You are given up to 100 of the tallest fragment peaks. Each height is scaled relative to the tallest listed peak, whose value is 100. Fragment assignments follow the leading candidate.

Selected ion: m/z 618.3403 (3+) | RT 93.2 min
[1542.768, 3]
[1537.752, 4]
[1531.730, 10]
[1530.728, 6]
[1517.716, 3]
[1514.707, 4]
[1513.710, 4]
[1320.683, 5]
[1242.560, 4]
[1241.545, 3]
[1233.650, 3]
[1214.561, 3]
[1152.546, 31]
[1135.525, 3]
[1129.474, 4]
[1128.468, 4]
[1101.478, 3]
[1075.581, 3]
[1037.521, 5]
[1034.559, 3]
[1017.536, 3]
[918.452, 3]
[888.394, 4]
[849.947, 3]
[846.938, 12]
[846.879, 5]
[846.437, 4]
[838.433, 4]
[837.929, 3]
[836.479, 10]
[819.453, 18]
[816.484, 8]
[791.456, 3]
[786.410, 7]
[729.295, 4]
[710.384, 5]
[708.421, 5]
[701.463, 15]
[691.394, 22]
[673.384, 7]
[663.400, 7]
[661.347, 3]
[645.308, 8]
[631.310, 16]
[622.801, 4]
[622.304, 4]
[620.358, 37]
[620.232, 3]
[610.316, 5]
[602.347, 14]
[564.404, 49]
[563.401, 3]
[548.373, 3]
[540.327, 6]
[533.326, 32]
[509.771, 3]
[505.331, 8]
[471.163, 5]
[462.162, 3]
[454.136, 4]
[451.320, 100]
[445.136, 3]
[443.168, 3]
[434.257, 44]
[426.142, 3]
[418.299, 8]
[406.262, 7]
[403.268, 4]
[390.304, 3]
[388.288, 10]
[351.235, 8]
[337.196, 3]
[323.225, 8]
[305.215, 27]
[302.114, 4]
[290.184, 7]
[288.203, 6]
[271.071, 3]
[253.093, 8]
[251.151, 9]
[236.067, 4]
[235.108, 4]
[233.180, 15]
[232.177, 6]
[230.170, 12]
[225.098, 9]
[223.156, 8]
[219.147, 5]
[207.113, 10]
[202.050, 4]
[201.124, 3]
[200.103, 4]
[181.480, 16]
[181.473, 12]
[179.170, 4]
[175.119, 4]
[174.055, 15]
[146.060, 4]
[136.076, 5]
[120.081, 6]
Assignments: 451.32 (y(1)), 564.40 (y(2)), 701.46 (y(3)), 351.24 (y(3) 2+), 816.48 (y(4)), 1034.56 (y(5)), 1233.65 (y(7)), 1320.68 (y(8)), 710.38 (y(9) 2+), 434.26 (b(1)), 533.33 (b(2)), 620.36 (b(3)), 691.39 (b(4)), 819.45 (b(5)), 1037.52 (b(6)), 1152.55 (b(7)), 645.31 (b(8) 2+), 1017.54 (y(5)-NH3), 602.35 (b(3)-H2O), 673.38 (b(4)-H2O), 1135.53 (b(7)-NH3), 406.26 (a(1)), 505.33 (a(2)), 663.40 (a(4)), 791.46 (a(5)), 200.10 (int(AQ)), 223.16 (int(HL-CO)), 225.10 (int(DH-CO)), 251.15 (int(HL)), 253.09 (int(DH)), 462.16 (int(QW[+31.9898]D)), 471.16 (int(W[+31.9898]DH)), 305.22 (cleaved tag)
Candidate peptides:
* [+304.2071]-EVSAQW[+31.9898]DHLK[+304.2071] - fairly confident, 90%
Modified residues: a TMTpro tag on the N-terminus, dioxidation on W6 and a TMTpro tag on K10; Chemical formula: C70[13C]14H131N17[15N]4O25; Matched intensity: 59%; Bond coverage: 9 of 9; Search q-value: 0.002; From protein: Spectrin beta chain, erythrocytic (Sptb, P15508); Measured neutral mass: 1851.999 Da; Residues whose order the peaks leave open: none

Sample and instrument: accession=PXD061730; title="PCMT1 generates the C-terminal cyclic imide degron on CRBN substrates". The study's record names Homo sapiens and Mus musculus. Experimental condition: run type: fraction series; material: hippocampus; tmt channels: wild type and Crbn knockout mice (4 each); fraction: 7. Protease: trypsin. MS/MS on Orbitrap Eclipse, fragmentation by HCD.